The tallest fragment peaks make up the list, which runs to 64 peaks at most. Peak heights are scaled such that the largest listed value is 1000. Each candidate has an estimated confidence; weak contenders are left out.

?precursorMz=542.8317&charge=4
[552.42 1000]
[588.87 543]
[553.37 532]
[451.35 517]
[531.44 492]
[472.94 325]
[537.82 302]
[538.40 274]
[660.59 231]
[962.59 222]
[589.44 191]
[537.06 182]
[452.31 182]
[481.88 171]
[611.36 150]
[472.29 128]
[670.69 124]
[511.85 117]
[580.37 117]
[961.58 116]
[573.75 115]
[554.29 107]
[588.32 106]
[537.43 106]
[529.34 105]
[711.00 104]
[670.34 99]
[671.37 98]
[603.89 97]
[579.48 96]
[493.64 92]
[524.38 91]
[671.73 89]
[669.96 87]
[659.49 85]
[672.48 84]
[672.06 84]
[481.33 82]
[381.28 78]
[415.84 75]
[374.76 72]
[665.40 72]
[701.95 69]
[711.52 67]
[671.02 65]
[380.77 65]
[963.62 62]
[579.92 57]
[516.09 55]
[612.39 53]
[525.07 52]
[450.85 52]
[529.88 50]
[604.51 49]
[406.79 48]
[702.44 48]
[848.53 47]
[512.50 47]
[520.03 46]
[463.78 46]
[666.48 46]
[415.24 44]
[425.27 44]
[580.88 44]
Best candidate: [TMTpro]-K[TMTpro]AVDALLTHC[Carbamidomethyl]K[TMTpro], almost certain
Mods: a TMTpro tag on the N-terminus, a TMTpro tag on K1, carbamidomethylation on C10 and a TMTpro tag on K11
Calculated monoisotopic mass: 2167.2969 Da
Mass error: +0.4 ppm
Intensity explained: 27%
Cleavages seen: 6 of 10
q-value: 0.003
Protein's organism: Homo sapiens
Precursor neutral mass: 2167.298 Da
Residues whose order the peaks leave open: K1-D4, A5-L6
Peak assignments: 451.35 y1, 611.36 y2, 374.76 y3^2+, 425.27 y4^2+, 962.59 y5, 481.88 y5^2+, 511.85 b4^2+, 603.89 b6^2+, 660.59 b7^2+, 711.00 b8^2+, 472.94 y5-H2O^2+, 573.75 y7^2+ or b10^3+, 452.31 y1 13C, 612.39 y2 13C, 963.62 y5 13C

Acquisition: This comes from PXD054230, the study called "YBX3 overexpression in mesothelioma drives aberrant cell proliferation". Taxon: Homo sapiens. Conditions of this sample: material: cultured cells; mixed conditions: mesothelioma patient-derived cell lines 7T, 8T, 13T and healthy primary control cells. enzyme=trypsin. Data were collected with CID fragmentation on Orbitrap Fusion Lumos. Low-resolution MS/MS; allow 0.5 m/z on fragment masses.